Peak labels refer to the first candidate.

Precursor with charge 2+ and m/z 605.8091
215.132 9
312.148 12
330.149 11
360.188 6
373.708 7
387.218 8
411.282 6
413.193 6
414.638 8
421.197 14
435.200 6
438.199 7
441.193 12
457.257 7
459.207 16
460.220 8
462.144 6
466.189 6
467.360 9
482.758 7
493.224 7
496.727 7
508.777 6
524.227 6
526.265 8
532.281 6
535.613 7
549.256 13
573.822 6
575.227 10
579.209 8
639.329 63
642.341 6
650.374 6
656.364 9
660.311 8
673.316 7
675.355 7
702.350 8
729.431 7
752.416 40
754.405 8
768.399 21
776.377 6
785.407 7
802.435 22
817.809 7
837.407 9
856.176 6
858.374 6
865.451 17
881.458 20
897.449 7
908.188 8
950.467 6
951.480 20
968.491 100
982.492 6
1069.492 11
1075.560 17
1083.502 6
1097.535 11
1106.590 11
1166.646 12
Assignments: 441.193 -> b4-H2O | 459.207 -> b4 | 493.224 -> internal-ITYD | 639.329 -> y5 | 752.416 -> y6 | 881.458 -> y7 | 950.467 -> y8-H2O | 968.491 -> y8 | 1097.535 -> y9
Rank 1: LESEITYDKL
Probability: 0.99
Runners-up: none
PTMs: none | Elemental formula: C54H87N11O20 | Calculated mass: 1209.6129 Da | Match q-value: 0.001 | Protein: Plasminogen activator inhibitor 2 (SERPINB2, P05120) | Location: 282-291 | Taxon: Homo sapiens | Measured neutral mass: 1209.604 Da | Order taken from the database: T6-L10

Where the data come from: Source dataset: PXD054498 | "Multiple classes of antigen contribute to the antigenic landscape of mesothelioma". Source species: Homo sapiens. These peptides were analyzed without prior protease digestion. The experiment used Bruker Daltonics timsTOF series as its mass spectrometer.